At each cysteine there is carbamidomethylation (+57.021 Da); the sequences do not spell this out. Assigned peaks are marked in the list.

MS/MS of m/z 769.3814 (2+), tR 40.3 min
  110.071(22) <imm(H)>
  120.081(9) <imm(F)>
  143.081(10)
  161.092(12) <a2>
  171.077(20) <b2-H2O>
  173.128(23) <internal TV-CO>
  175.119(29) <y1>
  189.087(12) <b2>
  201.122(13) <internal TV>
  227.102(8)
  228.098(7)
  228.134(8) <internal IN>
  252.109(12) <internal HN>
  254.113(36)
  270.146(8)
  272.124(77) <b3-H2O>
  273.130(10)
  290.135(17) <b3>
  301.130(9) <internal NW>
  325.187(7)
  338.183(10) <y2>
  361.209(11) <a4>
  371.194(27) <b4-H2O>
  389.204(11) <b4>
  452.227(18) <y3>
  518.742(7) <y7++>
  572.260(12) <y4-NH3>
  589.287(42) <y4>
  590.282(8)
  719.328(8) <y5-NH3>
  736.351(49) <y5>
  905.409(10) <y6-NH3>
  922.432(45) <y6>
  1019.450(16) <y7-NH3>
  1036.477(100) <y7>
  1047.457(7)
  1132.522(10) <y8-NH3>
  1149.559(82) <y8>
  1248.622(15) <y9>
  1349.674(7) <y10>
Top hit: TSTVINWFHNYR
ID confidence: firm, 99%
Elemental formula: C71H100N20O19 | Calculated monoisotopic mass: 1536.7474 Da | Share of listed intensity explained: 88% | Backbone bonds with an ion: 10 of 11 | Observed mass: 1536.748 Da

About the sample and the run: Which fragmentation method? HCD. No biological sample was used; the peptides were synthesised.